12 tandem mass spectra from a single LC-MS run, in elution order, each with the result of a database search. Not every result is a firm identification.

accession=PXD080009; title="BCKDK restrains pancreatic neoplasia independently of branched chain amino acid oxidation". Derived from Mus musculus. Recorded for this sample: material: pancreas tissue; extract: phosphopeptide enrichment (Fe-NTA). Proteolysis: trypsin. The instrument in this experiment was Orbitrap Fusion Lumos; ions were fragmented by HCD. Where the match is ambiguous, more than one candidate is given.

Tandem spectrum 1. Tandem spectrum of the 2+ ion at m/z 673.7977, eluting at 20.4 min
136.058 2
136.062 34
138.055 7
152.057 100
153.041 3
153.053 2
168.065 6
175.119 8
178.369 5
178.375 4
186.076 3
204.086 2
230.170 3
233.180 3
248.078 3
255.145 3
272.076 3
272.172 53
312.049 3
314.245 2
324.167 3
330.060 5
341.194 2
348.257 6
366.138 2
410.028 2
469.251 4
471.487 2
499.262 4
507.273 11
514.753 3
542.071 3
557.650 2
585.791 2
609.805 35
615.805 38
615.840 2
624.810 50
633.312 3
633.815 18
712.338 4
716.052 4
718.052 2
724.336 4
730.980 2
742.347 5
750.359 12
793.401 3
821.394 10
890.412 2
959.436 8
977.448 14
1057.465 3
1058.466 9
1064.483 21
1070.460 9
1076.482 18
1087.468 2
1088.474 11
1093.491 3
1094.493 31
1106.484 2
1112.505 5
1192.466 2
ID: (+304.21)-SDNEASS(+79.97)PR (fairly confident)
Formula: C44[13C]7H85N14[15N]2O24P | Cleavages seen: 5 of 8 | Protein: Transcriptional repressor p66-beta (Gatad2b, Q8VHR5) | Specificity: one end was not made by the enzyme
Fragment ions: 272.172 is y(2) | 624.810 is p-H3PO4++ | 977.448 is b(7)-H3PO4 | 750.359 is b(4) | 507.273 is b(2) | 821.394 is b(5) | 175.119 is y(1) | 742.347 is y(7)-H3PO4 | 499.262 is y(5)-H3PO4 | 255.145 is y(2)-NH3 | 793.401 is a(5) | 341.194 is y(3)-H3PO4 | 890.412 is b(6)-H2O

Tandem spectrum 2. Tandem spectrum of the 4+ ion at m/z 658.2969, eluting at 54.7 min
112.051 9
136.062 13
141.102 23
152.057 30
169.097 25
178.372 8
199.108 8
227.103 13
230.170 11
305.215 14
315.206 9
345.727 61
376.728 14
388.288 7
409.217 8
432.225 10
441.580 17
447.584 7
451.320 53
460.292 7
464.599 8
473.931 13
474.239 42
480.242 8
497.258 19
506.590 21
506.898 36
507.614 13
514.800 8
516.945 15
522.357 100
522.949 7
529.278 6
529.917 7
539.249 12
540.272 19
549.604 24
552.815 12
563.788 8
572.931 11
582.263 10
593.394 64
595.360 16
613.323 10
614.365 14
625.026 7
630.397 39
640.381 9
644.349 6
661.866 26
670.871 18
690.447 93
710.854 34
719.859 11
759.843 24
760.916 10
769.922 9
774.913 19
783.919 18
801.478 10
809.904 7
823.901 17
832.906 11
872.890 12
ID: (+304.21)-RVS(+79.97)SSRS(+79.97)VS(+79.97)GS(+79.97)PEPAAK(+304.21) (leaning) / (+304.21)-RVS(+79.97)SS(+79.97)RSVS(+79.97)GS(+79.97)PEPAAK(+304.21) (doubtful) / (+304.21)-RVSS(+79.97)SRS(+79.97)VS(+79.97)GS(+79.97)PEPAAK(+304.21) (doubtful) / (+304.21)-RVSSS(+79.97)RS(+79.97)VS(+79.97)GS(+79.97)PEPAAK(+304.21) (doubtful)
These differ only in where the modification sits.
Protein: Serine/arginine repetitive matrix protein 1 (Srrm1, Q52KI8)
Fragment ions (best match): 522.357 is y(2) | 690.447 is y(4) | 593.394 is y(3) | 345.727 is y(4)++ | 451.320 is y(1) | 305.215 is cleaved tag | 801.478 is y(5)-H2O | 613.323 is b(8)-H3PO4++ | 315.206 is b(3)-H3PO4++ | 563.788 is b(7)-H3PO4++ | 529.278 is b(6)++

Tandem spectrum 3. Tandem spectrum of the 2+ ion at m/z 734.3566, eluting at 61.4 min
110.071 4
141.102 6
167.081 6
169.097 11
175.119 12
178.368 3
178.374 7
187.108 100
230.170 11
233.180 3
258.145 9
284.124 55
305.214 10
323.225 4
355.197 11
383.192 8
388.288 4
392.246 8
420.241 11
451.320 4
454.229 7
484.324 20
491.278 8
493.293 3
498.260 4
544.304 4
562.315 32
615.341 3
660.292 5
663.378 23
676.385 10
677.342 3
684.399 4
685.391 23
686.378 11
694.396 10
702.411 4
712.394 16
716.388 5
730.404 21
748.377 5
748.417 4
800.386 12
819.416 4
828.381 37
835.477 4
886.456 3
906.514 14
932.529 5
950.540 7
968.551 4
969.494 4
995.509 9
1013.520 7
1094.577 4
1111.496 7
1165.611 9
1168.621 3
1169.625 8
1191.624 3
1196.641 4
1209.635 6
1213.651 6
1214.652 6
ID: (+304.21)-STS(+79.97)PAPADVAPA (confident)
Formula: C54[13C]7H100N13[15N]2O24P | Cleavages seen: 7 of 11 | Protein: Ras GTPase-activating protein-binding protein 1 (G3bp1, P97855) | Specificity: one end was not made by the enzyme
Fragment ions: 187.108 is y(2) | 284.124 is int(PAD) | 828.381 is b(5) | 562.315 is b(3)-H3PO4 | 730.404 is b(5)-H3PO4 | 800.386 is a(5) | 169.097 is y(2)-H2O | 305.214 is cleaved tag | 258.145 is y(3) | 383.192 is int(PADV) | 392.246 is b(1) | 1013.520 is b(8)-H3PO4 | 1111.496 is b(8) | 454.229 is y(5)-H2O | 660.292 is b(3) | 493.293 is b(2)

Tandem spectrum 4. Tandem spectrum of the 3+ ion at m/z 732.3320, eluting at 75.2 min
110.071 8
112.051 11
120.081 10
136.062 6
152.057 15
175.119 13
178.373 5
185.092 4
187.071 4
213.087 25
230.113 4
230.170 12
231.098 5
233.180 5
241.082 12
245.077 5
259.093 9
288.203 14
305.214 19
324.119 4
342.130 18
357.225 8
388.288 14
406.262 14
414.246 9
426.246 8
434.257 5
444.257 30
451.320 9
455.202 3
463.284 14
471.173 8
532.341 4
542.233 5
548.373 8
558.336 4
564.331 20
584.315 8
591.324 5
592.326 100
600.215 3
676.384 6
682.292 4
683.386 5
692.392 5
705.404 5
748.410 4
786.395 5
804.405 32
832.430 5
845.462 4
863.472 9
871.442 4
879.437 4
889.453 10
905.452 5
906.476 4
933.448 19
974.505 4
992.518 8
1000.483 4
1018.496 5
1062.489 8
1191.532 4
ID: (+304.21)-TGEPDEEEGTFRSS(+79.97)IR with an M+1 precursor (fairly confident)
Formula: C82[13C]7H142N23[15N]2O37P | Cleavages seen: 11 of 15 | Protein: Phospholemman (Fxyd1, Q9Z239)
Fragment ions: 592.326 is b(3) | 804.405 is b(5) | 444.257 is y(4)-H3PO4 | 213.087 is int(PD) | 564.331 is a(3) | 933.448 is b(6) | 305.214 is cleaved tag | 342.130 is int(EPD) | 406.262 is b(1) | 288.203 is y(2) | 463.284 is b(2) | 175.119 is y(1) | 241.082 is int(EE-H2O) | 120.081 is imm(F) | 259.093 is int(EE) | 1062.489 is b(7) | 357.225 is y(3)-H3PO4 | 471.173 is int(EPDE) | 245.077 is int(DE) | 542.233 is y(4) | 786.395 is b(5)-H2O | 905.452 is a(6) | 231.098 is int(EE-CO) | 1191.532 is b(8) | 185.092 is int(PD-CO) | 324.119 is int(EPD-H2O) | 187.071 is int(GE) | 600.215 is int(PDEEE) | 455.202 is y(3)

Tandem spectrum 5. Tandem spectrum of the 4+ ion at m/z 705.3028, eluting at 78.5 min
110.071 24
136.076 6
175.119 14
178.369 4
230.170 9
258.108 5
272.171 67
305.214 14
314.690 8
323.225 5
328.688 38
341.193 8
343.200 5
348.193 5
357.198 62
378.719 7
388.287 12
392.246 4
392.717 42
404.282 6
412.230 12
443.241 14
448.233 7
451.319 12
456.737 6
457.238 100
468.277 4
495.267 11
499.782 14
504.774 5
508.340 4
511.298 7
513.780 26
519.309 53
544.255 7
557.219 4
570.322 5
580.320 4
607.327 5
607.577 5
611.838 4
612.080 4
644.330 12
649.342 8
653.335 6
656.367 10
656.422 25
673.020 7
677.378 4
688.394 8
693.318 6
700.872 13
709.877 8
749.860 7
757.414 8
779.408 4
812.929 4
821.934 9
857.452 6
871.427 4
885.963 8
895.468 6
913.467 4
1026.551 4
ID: (+304.21)-VDHGAEIIT(+79.97)QS(+79.97)PSRSS(+79.97)VAS(+79.97)PR (doubtful) / (+304.21)-VDHGAEIIT(+79.97)QS(+79.97)PSRS(+79.97)SVAS(+79.97)PR (doubtful) / (+304.21)-VDHGAEIIT(+79.97)QS(+79.97)PS(+79.97)RSSVAS(+79.97)PR (doubtful) / (+304.21)-VDHGAEIITQS(+79.97)PSRS(+79.97)S(+79.97)VAS(+79.97)PR (doubtful)
These differ only in where the modification sits.
Fragment ions (best match): 457.238 is b(6)++ | 272.171 is y(2) | 357.198 is b(4)++ | 519.309 is b(2) | 392.717 is b(5)++ | 328.688 is b(3)++ | 513.780 is b(7)++ | 110.071 is imm(H) | 175.119 is y(1) | 305.214 is cleaved tag | 412.230 is y(4)-H3PO4 | 656.367 is b(3) | 341.193 is y(3)-H3PO4 | 448.233 is b(6)-H2O++ | 511.298 is y(5)-H3PO4 | 404.282 is b(1) | 258.108 is int(GAE) | 348.193 is b(4)-H2O++ | 570.322 is b(8)++ | 504.774 is b(7)-H2O++ | 611.838 is b(9)-H3PO4++ | 913.467 is b(6) | 1026.551 is b(7)

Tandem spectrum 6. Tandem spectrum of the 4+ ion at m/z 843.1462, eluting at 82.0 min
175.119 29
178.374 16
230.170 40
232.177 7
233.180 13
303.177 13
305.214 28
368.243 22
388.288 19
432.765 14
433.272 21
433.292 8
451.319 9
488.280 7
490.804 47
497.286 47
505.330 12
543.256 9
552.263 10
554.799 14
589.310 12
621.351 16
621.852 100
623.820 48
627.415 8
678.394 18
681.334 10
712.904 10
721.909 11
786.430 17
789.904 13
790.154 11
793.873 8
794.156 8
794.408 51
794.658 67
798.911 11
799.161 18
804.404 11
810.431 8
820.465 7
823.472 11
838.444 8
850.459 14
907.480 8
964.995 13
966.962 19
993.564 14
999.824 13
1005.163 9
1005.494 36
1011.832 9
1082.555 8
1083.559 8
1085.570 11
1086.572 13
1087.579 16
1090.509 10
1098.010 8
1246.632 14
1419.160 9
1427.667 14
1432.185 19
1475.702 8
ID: no confident match

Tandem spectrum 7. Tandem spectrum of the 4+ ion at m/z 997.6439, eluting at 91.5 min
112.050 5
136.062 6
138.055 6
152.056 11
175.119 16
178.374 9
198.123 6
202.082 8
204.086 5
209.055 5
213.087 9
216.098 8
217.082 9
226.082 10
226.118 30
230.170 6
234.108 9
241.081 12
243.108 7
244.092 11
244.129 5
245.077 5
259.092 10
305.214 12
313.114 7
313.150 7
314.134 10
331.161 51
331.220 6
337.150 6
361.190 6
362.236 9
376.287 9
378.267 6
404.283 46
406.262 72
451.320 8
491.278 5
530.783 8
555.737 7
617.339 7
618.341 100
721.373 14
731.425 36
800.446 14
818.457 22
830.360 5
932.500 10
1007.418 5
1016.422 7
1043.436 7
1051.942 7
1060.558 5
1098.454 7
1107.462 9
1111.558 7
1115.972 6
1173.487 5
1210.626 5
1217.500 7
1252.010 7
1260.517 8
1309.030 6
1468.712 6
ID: (+304.21)-TPDLSNQNS(+79.97)S(+79.97)DQANEEWETAS(+79.97)ESSDFNERR (doubtful) / (+304.21)-TPDLSNQNS(+79.97)SDQANEEWETAS(+79.97)ES(+79.97)SDFNERR (doubtful) / (+304.21)-TPDLSNQNS(+79.97)S(+79.97)DQANEEWET(+79.97)ASESSDFNERR (doubtful) / (+304.21)-TPDLSNQNSS(+79.97)DQANEEWETAS(+79.97)ES(+79.97)SDFNERR (doubtful)
These differ only in where the modification sits.
Fragment ions (best match): 618.341 is b(3) | 406.262 is b(1) | 731.425 is b(4) | 818.457 is b(5) | 175.119 is y(1) | 721.373 is y(5) | 800.446 is b(5)-H2O | 305.214 is cleaved tag | 932.500 is b(6) | 331.220 is y(2) | 378.267 is a(1) | 361.190 is y(5)++ | 1060.558 is b(7)

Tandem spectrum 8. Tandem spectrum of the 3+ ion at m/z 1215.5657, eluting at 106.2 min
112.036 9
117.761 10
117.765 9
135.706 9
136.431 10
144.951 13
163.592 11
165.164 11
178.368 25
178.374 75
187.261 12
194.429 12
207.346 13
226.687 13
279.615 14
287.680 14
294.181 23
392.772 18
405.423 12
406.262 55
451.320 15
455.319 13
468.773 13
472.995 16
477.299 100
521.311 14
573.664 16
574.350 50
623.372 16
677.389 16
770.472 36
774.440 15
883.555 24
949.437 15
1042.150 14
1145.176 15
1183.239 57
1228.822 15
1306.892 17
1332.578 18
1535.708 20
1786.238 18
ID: (+304.21)-TAPPVLPTGYDSEEEEESRPMS(+79.97)YDEK(+304.21) (doubtful) / (+304.21)-TAPPVLPT(+79.97)GYDSEEEEESRPMSYDEK(+304.21) (doubtful) / (+304.21)-TAPPVLPTGYDS(+79.97)EEEEESRPMSYDEK(+304.21) (doubtful) / (+304.21)-TAPPVLPTGYDSEEEEES(+79.97)RPMSYDEK(+304.21) (doubtful)
These differ only in where the modification sits.
Fragment ions (best match): 477.299 is b(2) | 406.262 is b(1) | 574.350 is b(3) | 770.472 is b(5) | 883.555 is b(6) | 294.181 is int(PPV) | 1535.708 is y(24)-H3PO4++ | 1332.578 is y(20)-H3PO4++ | 451.320 is y(1)

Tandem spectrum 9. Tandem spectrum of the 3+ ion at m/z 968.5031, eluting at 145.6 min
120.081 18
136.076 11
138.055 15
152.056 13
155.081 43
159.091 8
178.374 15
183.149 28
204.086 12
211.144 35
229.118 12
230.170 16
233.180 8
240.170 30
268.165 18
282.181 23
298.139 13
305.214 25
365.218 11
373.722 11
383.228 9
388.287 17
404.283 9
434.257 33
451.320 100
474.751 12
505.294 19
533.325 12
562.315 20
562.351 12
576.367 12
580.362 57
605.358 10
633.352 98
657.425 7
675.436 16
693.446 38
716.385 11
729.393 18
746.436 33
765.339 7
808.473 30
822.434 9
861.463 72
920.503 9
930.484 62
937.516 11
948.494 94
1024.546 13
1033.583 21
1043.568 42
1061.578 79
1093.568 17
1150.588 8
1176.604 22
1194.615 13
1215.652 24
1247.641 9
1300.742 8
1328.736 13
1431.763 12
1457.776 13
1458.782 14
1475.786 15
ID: (+304.21)-EAGALDSLPGIPLATS(+79.97)SEDLEK(+304.21) with an M+2 precursor (fairly confident) / (+304.21)-EAGALDSLPGIPLAT(+79.97)SSEDLEK(+304.21) with an M+2 precursor (doubtful)
These differ only in where the modification sits.
Formula: C111[13C]14H208N25[15N]4O46P | Cleavages seen: 16 of 21 | Protein: Galanin peptides (Gal, P47212)
Fragment ions (best match): 451.320 is y(1) | 633.352 is b(4) | 948.494 is b(7) | 1061.578 is b(8) | 861.463 is b(6) | 930.484 is b(7)-H2O | 580.362 is y(2) | 155.081 is int(PG) | 1043.568 is b(8)-H2O | 693.446 is y(3) | 211.144 is int(LP) | 434.257 is b(1) | 746.436 is b(5) | 808.473 is y(4) | 183.149 is int(LP-CO) | 305.214 is cleaved tag | 1215.652 is b(10) | 282.181 is int(PLA) | 1033.583 is a(8) | 562.315 is b(3) | 505.294 is b(2) | 268.165 is int(LPG) | 1093.568 is y(7)-H3PO4 | 675.436 is y(3)-H2O | 1475.786 is y(11)-H3PO4 | 1328.736 is b(11) | 1194.615 is y(8)-H3PO4 | 1024.546 is y(6) | 562.351 is y(2)-H2O | 229.118 is int(LD) | 937.516 is y(5) | 365.218 is int(PGIP) | 605.358 is a(4) | 920.503 is a(7) | 383.228 is int(PLAT) | 1300.742 is a(11)

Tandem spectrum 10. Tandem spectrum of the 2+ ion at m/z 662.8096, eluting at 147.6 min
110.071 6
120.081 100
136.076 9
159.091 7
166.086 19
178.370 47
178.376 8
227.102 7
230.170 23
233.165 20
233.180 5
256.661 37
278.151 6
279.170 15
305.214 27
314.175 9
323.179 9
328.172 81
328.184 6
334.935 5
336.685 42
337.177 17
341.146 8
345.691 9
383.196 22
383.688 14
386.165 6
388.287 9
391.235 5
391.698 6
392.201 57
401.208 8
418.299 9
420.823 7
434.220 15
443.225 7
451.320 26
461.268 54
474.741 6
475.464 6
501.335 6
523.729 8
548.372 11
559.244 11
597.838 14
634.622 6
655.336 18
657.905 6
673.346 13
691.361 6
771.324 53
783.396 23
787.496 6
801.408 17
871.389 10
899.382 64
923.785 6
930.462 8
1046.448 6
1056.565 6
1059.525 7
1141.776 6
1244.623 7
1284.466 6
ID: (+304.21)-SS(+79.97)PDQFLF (fairly confident) / (+304.21)-S(+79.97)SPDQFLF (doubtful)
These differ only in where the modification sits.
Formula: C52[13C]7H87N10[15N]2O20P | Cleavages seen: 5 of 7 | Protein: Ribosomal protein S6 kinase delta-1 (Rps6kc1, Q8BLK9) | Specificity: one end was not made by the enzyme
Fragment ions (best match): 120.081 is imm(F) | 899.382 is b(5) | 461.268 is b(2)-H3PO4 | 771.324 is b(4) | 305.214 is cleaved tag | 166.086 is y(1) | 801.408 is b(5)-H3PO4 | 279.170 is y(2) | 673.346 is b(4)-H3PO4 | 559.244 is b(2) | 871.389 is a(5) | 341.146 is int(PDQ) | 1046.448 is b(6)

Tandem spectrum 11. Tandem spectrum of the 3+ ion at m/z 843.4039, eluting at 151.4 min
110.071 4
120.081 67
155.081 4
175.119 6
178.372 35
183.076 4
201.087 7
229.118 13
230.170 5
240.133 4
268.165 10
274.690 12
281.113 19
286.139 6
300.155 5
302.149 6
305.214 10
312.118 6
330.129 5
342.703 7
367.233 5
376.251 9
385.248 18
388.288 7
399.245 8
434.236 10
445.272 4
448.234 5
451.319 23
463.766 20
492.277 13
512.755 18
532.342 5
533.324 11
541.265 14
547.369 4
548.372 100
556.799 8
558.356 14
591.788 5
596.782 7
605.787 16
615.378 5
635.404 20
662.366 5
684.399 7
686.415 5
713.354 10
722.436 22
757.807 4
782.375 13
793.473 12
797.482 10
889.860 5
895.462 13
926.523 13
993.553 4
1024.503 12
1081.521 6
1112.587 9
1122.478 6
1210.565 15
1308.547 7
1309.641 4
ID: (+304.21)-C(+57.02)TSIEADEGFMM(+15.99)GAC(+57.02)PK(+304.21) (doubtful) / (+304.21)-C(+57.02)TSIEADEGFM(+15.99)MGAC(+57.02)PK(+304.21) (doubtful)
These differ only in where the modification sits.
Fragment ions (best match): 548.372 is y(2) | 120.081 is imm(F) | 451.319 is y(1) | 1210.565 is b(8) | 895.462 is b(5) | 274.690 is y(2)++ | 305.214 is cleaved tag | 1081.521 is b(7)

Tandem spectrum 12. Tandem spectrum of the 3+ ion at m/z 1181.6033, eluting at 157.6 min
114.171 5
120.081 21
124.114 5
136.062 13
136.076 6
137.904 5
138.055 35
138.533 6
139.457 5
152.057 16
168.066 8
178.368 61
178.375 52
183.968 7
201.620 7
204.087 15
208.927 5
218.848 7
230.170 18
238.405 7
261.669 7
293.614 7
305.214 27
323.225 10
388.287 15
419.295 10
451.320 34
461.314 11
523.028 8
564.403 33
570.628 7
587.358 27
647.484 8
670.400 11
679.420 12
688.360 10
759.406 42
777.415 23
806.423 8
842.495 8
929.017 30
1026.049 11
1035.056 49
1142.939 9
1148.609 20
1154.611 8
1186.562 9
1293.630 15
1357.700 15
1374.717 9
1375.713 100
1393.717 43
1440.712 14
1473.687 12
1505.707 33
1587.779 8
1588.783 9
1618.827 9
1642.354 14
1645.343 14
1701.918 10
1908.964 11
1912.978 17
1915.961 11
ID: (+304.21)-RGS(+79.97)GDTSSLIDPDTSLSELRDIYDLK(+304.21) with an M+1 precursor (tentative) / (+304.21)-RGSGDTS(+79.97)SLIDPDTSLSELRDIYDLK(+304.21) with an M+1 precursor (doubtful) / (+304.21)-RGSGDT(+79.97)SSLIDPDTSLSELRDIYDLK(+304.21) with an M+1 precursor (doubtful) / (+304.21)-RGSGDTSS(+79.97)LIDPDTSLSELRDIYDLK(+304.21) with an M+1 precursor (doubtful)
These differ only in where the modification sits.
Protein: Leucine-rich repeat flightless-interacting protein 2 (Lrrfip2, A0A668KLE1)
Fragment ions (best match): 1375.713 is b(11)-H3PO4 | 1035.056 is y(15)++ | 759.406 is b(5)-H3PO4 | 451.320 is y(1) | 564.403 is y(2) | 929.017 is y(13)++ | 587.358 is b(3)-H3PO4 | 305.214 is cleaved tag | 1148.609 is p-H3PO4+++ | 1440.712 is b(24)-H3PO4++ | 1473.687 is b(11) | 461.314 is b(1) | 1026.049 is y(15)-H2O++ | 670.400 is y(8)++ | 688.360 is b(11)-H3PO4++ | 1588.783 is b(13)-H3PO4 iso1 | 1587.779 is b(13)-H3PO4 | 842.495 is y(4) | 136.076 is imm(Y)